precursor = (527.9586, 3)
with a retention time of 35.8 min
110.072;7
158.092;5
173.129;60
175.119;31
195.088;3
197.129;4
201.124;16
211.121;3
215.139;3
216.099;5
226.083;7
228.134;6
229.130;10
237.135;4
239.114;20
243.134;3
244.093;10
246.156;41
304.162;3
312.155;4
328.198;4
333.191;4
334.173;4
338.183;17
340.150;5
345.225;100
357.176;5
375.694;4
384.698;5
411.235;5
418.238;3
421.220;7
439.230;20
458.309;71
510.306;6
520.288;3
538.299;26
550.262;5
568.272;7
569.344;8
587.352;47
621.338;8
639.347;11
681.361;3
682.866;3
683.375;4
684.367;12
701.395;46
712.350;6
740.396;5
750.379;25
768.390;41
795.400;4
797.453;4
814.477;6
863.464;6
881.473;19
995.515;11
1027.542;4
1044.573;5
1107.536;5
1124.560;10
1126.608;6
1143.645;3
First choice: TVTHVTELNELVAR, high, 99%
PTMs: none
Formula: C68H116N20O23
Theoretical neutral mass: 1580.8522 Da
Precursor error: +1.1 ppm
Intensity explained: 94%
Cleavages seen: 11 of 13
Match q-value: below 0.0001
Species: Photorhabdus laumondii
Ions assigned: 175.12 = y1, 246.16 = y2, 345.23 = y3, 458.31 = y4, 587.35 = y5, 701.40 = y6, 814.48 = y7, 1044.57 = y9, 1143.65 = y10, 201.12 = b2, 439.23 = b4, 538.30 = b5, 639.35 = b6, 768.39 = b7, 384.70 = b7^2, 881.47 = b8, 995.52 = b9, 1124.56 = b10, 158.09 = y1-NH3, 229.13 = y2-NH3, 328.20 = y3-NH3, 569.34 = y5-H2O, 684.37 = y6-NH3, 797.45 = y7-NH3, 1027.54 = y9-NH3, 1126.61 = y10-NH3, 682.87 = y12-NH3^2, 421.22 = b4-H2O, 520.29 = b5-H2O, 621.34 = b6-H2O, 750.38 = b7-H2O, 375.69 = b7-H2O^2, 863.46 = b8-H2O, 1107.54 = b10-NH3, 173.13 = a2, 411.24 = a4, 510.31 = a5, 740.40 = a7, 211.12 = internal TH-CO, 215.14 = internal EL-CO, 216.10 = internal NE-CO, 226.08 = internal NE-H2O, 228.13 = internal LN, 237.14 = internal HV, 239.11 = internal TH, 243.13 = internal EL, 244.09 = internal NE, 338.18 = internal VTH, 357.18 = internal ELN, 110.07 = H immonium, 683.38 = y12-NH3^2 iso1

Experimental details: Origin (species): Photorhabdus laumondii. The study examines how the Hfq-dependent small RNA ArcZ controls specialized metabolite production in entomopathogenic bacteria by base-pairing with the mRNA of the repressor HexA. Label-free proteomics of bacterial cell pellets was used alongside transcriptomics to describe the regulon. Digestion protease: trypsin. Data acquired on Q Exactive.